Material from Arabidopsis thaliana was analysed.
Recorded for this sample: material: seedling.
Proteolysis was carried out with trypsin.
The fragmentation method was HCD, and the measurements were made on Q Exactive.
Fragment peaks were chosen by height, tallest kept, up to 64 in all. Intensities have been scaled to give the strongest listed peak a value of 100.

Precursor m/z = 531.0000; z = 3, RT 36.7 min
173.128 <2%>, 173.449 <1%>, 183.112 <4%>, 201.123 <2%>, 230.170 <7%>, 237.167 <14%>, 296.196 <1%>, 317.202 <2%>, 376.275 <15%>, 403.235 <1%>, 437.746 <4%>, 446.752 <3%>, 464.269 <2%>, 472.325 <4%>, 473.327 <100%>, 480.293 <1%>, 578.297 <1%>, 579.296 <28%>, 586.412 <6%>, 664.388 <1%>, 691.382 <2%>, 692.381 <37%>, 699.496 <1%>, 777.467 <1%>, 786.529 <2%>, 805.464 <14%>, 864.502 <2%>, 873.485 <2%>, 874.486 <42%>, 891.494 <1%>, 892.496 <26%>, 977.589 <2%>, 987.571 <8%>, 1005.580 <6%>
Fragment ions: 173.128 (int LS-CO), 183.112 (int LS-H2O), 201.123 (int LS), 230.170 (intact tag), 237.167 (y2^2), 317.202 (b1), 376.275 (y1), 464.269 (b2), 473.327 (y2), 579.296 (b3), 586.412 (y3), 664.388 (a4), 692.381 (b4), 699.496 (y4), 777.467 (a5), 786.529 (y5), 805.464 (b5), 864.502 (a6), 874.486 (b6-H2O), 892.496 (b6), 977.589 (a7), 987.571 (b7-H2O), 1005.580 (b7)
Best candidate: (tmt)-SFDLLSLLPK(tmt), 0.99
PTMs: a TMT 6/10/11-plex tag on the N-terminus and a TMT 6/10/11-plex tag on K10
Precursor error: -1.0 ppm
Explained intensity: 94%
Stretches of unproven order: none